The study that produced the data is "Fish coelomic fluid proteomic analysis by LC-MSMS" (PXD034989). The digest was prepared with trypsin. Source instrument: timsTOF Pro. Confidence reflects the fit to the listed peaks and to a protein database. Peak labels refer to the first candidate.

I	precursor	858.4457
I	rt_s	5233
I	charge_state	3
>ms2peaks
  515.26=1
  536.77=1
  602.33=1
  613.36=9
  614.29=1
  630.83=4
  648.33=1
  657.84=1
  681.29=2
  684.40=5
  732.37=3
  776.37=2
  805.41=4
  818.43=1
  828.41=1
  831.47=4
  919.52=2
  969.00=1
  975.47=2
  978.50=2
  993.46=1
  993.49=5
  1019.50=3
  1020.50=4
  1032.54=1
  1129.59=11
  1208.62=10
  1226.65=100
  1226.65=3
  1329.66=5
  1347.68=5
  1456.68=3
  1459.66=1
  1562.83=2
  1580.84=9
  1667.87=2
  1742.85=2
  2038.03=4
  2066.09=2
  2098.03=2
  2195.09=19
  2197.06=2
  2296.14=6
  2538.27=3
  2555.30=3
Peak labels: 613.36 y5 | 614.29 internal-PPNSFA | 648.33 y12-H2O^2 | 684.40 y6 | 805.41 b8 | 831.47 y7 | 969.00 y19-H2O^2 | 975.47 b10-H2O | 993.49 b10 | 1019.50 y20-H2O^2 | 1032.54 y9 | 1129.59 y10 | 1208.62 y11-H2O | 1226.65 y11 | 1329.66 b14-H2O | 1347.68 b14 | 1562.83 y15-H2O | 1580.84 y15 | 1667.87 y16 | 1742.85 b18 | 2038.03 y20-H2O
ID: LLSGFTADTSPLGSPPNSFAPLVER
Probability correct: 0.90
Could also be: none
Modified residues: none | Elemental formula: C116H181N29O37 | Cleavages seen: 9 of 24 | Measured neutral mass: 2572.315 Da | Residues the ladder does not order: L1-D8, P11-S14, N17-S18, P21-R25